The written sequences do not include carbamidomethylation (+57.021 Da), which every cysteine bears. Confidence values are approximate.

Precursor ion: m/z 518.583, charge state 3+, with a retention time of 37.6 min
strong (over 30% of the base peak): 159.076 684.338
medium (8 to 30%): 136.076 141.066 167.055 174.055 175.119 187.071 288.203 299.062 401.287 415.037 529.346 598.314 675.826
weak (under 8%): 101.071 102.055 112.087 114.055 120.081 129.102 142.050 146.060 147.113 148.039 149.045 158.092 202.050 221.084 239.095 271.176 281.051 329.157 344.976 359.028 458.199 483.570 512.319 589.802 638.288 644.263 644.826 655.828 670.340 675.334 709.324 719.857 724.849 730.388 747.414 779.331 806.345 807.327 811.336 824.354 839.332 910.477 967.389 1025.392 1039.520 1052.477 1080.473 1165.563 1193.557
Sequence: DAGDREYW(+31.99)QLLR
How sure: fairly confident
Also possible: none
Modified residues: dioxidation on W8
Calculated mass: 1552.7270 Da
Explained intensity: 69%
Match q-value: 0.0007
Residues the ladder does not order: none
Ion assignments: {"y10 2+": 684.338, "a2": 159.076, "y1": 175.119, "b2": 187.071, "y8 2+": 598.314, "y4": 529.346, "y3": 401.287, "Y immonium": 136.076, "y2": 288.203, "y10-NH3 2+": 675.826, "y11 2+": 719.857, "y5-NH3": 730.388, "y5": 747.414, "y9 2+": 655.828, "y4-NH3": 512.319, "y10-H2O 2+": 675.334, "y7": 1039.520, "Q immonium": 101.071, "y8-NH3 2+": 589.802, "y2-NH3": 271.176, "y6": 910.477, "b6": 644.263, "y1-NH3": 158.092, "R-NH3 immonium": 112.087, "b7": 807.327, "b8": 1025.392, "internal GDR": 329.157, "E immonium": 102.055, "internal GDRE": 458.199, "a7": 779.331}

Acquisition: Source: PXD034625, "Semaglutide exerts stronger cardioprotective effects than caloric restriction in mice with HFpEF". Biological source: Mus musculus. The sample: material: blood plasma. The digestion used trypsin. The fragmentation method was HCD.